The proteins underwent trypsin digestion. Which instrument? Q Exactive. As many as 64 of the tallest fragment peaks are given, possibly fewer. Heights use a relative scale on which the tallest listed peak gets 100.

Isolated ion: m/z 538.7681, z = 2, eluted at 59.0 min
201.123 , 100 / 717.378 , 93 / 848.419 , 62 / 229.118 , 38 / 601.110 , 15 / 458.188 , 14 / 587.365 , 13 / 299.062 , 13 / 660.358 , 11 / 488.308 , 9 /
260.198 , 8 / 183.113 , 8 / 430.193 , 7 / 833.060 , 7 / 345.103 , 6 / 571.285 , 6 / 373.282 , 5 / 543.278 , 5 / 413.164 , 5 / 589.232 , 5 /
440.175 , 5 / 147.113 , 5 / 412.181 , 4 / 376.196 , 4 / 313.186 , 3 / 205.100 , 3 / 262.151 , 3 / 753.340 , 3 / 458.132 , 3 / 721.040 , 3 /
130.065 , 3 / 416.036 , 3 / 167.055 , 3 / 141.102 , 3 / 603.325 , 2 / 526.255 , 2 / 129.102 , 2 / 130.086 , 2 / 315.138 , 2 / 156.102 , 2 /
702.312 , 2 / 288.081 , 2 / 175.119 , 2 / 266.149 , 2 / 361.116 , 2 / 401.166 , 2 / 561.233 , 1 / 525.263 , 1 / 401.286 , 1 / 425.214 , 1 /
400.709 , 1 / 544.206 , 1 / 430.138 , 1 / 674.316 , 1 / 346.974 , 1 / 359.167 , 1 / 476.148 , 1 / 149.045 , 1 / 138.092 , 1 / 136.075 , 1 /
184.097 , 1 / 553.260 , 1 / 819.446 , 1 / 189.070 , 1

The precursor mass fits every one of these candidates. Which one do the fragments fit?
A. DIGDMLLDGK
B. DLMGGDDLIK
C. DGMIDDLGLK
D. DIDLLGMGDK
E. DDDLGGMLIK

The answer is B, DLMGGDDLIK. b and y ions matched: 4 for A, 9 for B, 3 for C, 3 for D and 3 for E.

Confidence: 99%
Fragment matches: y1 (147.113), y2 (260.198), y3 (373.282), y4 (488.308), y6 (660.358), y7 (717.378), y8 (848.419), b2 (229.118), b6 (589.232), y1-H2O (129.102), y1-NH3 (130.086), a2 (201.123), a6 (561.233), MG internal (189.070), GDD internal (288.081), GGDD internal (345.103), MGGD internal (361.116), GDDL internal (401.166)